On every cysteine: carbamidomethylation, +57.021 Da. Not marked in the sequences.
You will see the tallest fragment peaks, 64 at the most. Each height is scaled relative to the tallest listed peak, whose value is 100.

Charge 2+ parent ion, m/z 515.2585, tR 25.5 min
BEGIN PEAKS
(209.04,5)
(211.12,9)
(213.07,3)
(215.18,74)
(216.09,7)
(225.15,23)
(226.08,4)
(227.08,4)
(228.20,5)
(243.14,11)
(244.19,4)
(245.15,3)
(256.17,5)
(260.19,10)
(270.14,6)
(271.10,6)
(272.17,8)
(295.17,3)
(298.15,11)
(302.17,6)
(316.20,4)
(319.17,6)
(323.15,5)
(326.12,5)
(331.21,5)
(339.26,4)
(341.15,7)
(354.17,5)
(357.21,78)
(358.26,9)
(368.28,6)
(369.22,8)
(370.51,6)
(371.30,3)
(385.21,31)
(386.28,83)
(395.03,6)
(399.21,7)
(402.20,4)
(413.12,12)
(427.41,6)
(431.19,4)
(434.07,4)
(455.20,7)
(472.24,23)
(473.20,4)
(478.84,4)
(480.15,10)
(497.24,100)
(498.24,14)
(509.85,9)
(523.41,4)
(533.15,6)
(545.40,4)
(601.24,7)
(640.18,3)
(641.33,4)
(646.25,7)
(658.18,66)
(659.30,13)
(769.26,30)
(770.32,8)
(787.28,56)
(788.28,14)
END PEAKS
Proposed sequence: EIEGEDPIK
Conf.: 0.99
PTMs: none
Bonds covered: 6 of 8
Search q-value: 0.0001
Protein match: Fructose-1,6-bisphosphatase class 3 (fbp, Q45597)
Observed mass: 1028.502 Da
Peak annotations: {"y2": 260.19, "y3": 357.21, "y4": 472.24, "y5": 601.24, "y6": 658.18, "y7": 787.28, "b2": 243.14, "y4-NH3": 455.20, "y6-NH3": 641.33, "y7-H2O": 769.26, "b2-H2O": 225.15, "b3-H2O": 354.17, "a2": 215.18, "y3 13C": 358.26, "y4 13C": 473.20, "y6 13C": 659.30, "y7 13C": 788.28}

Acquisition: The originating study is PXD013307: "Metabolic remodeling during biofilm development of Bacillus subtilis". Species sampled: Bacillus subtilis subsp. subtilis NCIB 3610 = ATCC 6051 = DSM 10. Conditions of this sample: strain: NCIB 3610; material: pellicle biofilm cells; time: 32 h. The proteins underwent trypsin digestion. Dissociation method: HCD. Fragments were measured at unit resolution, so match them within 0.5 m/z.